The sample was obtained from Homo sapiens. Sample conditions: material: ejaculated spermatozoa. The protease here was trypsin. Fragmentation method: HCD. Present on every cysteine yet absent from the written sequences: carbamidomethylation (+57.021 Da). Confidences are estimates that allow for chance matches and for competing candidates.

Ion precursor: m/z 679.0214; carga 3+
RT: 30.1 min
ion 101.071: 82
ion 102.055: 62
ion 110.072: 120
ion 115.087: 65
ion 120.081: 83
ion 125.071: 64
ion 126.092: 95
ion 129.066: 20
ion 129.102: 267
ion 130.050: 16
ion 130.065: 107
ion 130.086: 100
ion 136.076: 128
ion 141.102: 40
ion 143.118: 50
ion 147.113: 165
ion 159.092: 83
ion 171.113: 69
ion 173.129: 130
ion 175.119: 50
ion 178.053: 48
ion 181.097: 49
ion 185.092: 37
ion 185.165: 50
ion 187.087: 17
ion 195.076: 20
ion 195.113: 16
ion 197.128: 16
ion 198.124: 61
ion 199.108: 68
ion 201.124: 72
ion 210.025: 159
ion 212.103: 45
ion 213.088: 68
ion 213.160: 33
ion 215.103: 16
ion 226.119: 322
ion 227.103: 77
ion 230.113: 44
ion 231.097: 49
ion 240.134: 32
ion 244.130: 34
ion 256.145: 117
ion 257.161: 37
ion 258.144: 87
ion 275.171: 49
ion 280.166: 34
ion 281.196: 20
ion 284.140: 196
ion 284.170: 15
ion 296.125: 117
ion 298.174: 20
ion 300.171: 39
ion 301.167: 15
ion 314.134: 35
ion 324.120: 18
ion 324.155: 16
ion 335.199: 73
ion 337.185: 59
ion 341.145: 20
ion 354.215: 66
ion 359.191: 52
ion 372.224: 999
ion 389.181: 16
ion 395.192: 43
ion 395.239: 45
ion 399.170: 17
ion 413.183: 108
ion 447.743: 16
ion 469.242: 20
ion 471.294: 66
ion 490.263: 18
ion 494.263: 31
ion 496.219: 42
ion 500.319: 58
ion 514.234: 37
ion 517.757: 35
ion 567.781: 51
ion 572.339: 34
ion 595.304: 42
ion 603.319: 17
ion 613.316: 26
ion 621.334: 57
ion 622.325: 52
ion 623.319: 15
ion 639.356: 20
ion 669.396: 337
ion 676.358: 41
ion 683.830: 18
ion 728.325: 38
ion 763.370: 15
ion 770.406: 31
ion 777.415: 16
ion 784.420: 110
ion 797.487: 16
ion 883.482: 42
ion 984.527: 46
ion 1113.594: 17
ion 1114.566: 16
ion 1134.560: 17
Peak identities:
immonium Q: 101.071
immonium E: 102.055
y1-H2O: 129.102
y1-NH3: 130.086
b2-H2O^2: 141.102
a1: 143.118
y1: 147.113
immonium W: 159.092
b1: 171.113
TV-CO internal: 173.129
PT-H2O internal: 181.097
DP-CO internal: 185.092
VP internal: 197.128
b3-H2O^2: 198.124
PT internal: 199.108
TV internal: 201.124
NP internal: 212.103
DP internal: 213.088
VD internal: 215.103
PQ internal: 226.119
PE internal: 227.103
ET internal: 231.097
PW-CO internal: 256.145
y2-H2O: 257.161
y2-NH3: 258.144
y2: 275.171
PTV-H2O internal: 280.166
b2-H2O: 281.196
PW internal: 284.140
DPT-H2O internal: 296.125
PTV internal: 298.174
DPT internal: 314.134
PEP internal: 324.155
y6^2: 335.199
NPE internal: 341.145
y3-H2O: 354.215
y3: 372.224
b3-H2O: 395.239
EPW internal: 413.183
KNPE internal: 469.242
y4: 471.294
b8-NH3^2: 517.757
b9-H2O^2: 567.781
y5: 572.339
b5-H2O: 621.334
b5-NH3: 622.325
b5: 639.356
y6: 669.396
b11^2: 683.830
PWETVD internal: 728.325
y13^2: 763.370
y7: 784.420
y8: 883.482
y9: 984.527
y10: 1113.594
b9-H2O: 1134.560
Interpretation: [Acetyl]-KKNPEPWETVDPTVPQK
Confidence: confident, 99%
Modified residues: acetylation on the N-terminus; Monoisotopic mass: 2034.0422 Da; Precursor error: +0.1 ppm; Explained intensity: 72%; Cleavages seen: 13 of 16; Protein: Normal mucosa of esophagus-specific gene 1 protein (NMES1, Q9C002); Protein positions: 45-61; Stretches of unproven order: K2-P4, P6-W7